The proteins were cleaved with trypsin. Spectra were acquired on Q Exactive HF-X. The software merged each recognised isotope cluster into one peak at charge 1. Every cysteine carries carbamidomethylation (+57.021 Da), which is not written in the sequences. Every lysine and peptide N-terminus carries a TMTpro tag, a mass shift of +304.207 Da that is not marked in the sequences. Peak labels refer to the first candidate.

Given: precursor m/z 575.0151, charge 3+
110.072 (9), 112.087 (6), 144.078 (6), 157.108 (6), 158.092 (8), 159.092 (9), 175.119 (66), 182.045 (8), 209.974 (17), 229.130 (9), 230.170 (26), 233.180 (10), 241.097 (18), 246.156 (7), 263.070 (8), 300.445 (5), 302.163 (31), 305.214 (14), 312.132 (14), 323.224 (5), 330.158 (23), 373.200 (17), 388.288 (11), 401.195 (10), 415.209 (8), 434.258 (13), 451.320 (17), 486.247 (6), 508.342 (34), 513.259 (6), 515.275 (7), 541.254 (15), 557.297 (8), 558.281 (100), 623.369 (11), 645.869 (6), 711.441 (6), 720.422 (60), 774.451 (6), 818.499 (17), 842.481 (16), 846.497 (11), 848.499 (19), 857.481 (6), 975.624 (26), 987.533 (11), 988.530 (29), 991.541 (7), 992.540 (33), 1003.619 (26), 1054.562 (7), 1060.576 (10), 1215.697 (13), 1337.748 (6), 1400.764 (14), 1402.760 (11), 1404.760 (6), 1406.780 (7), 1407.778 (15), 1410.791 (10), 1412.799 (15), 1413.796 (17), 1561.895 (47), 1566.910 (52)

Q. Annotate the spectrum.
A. y1 = 451.320; y2 = 508.342; y3 = 623.369; y4 = 720.422; y5 = 857.481; b1 = 434.258; b3 = 1003.619; b5 = 1215.697; a3 = 975.624; Imm-H = 110.072; intact tag = 305.214

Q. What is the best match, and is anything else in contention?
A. EKHPDGK
Confidence: 99%

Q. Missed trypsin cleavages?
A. After K2; 1 in total.

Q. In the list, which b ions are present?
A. b1, b3 and b5.

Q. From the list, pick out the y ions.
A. y1, y2, y3, y4 and y5.

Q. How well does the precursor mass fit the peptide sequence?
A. Expected m/z 575.0155; deviation -0.7 ppm.